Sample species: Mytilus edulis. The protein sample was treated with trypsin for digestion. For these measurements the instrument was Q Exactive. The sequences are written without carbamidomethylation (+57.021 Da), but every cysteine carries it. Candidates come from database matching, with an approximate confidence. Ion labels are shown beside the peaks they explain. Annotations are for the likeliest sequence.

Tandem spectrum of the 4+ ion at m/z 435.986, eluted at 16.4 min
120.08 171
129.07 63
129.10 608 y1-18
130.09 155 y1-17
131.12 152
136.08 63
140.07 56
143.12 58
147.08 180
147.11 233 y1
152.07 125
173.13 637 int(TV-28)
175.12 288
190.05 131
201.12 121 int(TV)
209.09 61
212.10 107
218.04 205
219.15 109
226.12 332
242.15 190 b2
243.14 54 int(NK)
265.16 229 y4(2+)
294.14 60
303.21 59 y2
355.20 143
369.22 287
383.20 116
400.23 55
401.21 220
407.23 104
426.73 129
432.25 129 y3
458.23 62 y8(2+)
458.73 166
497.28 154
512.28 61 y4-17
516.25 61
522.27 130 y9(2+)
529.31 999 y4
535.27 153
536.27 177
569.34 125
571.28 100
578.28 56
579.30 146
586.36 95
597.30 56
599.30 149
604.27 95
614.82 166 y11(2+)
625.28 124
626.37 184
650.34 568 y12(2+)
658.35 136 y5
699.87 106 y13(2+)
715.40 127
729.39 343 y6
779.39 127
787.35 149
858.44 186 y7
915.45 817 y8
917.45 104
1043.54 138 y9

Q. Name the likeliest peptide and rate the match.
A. IQTVAANKGEAEPERK
Certainty: almost certain

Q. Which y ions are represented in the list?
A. y1, y2, y3, y4, y5, y6, y7, y8, y9, y11, y12 and y13.

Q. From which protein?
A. CUL3 (MEDL_20679, A0A8S3RAM4), residues 661 to 676.

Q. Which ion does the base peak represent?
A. The annotation at m/z 529.31 is y4, which stands for the last 4 residues (PERK), charge 1+.

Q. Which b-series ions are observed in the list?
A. b2.